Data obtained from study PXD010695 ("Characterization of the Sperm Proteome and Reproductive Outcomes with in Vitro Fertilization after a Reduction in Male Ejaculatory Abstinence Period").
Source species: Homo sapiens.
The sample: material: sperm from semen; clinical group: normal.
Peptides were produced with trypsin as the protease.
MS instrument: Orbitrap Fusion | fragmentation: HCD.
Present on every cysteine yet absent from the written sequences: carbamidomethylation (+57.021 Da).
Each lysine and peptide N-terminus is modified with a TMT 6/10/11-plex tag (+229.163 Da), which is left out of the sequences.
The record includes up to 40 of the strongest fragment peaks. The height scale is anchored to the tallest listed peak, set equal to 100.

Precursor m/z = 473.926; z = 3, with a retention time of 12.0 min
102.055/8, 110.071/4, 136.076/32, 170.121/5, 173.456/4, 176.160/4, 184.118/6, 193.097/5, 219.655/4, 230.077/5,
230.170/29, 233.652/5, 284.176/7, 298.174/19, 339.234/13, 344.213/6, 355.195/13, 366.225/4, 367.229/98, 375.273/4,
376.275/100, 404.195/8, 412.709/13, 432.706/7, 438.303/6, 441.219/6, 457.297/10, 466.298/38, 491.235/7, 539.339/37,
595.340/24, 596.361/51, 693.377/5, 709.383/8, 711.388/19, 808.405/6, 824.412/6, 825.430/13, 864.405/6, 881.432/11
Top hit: HVENDGYK
Confidence: near certain
PTMs: only the fixed ones; Formula: C57[13C]8H100N14[15N]2O19; Monoisotopic mass: 1418.7560 Da; Intensity explained: 91%; Bonds covered: 7 of 7; Protein match: Phosphomannomutase 2 (PMM2, O15305); Residues: 195-202; Protein's organism: Homo sapiens
Fragment assignments:
376.275 y1
539.339 y2
596.361 y3
711.388 y4
825.430 y5
367.229 b1
184.118 b1++
466.298 b2
233.652 b2++
595.340 b3
298.174 b3++
709.383 b4
355.195 b4++
824.412 b5
412.709 b5++
881.432 b6
441.219 b6++
693.377 y4-H2O
808.405 y5-NH3
404.195 b5-NH3++
864.405 b6-NH3
432.706 b6-NH3++
339.234 a1
438.303 a2
230.077 ND internal
102.055 imm. E
110.071 imm. H
136.076 imm. Y
230.170 cleaved tag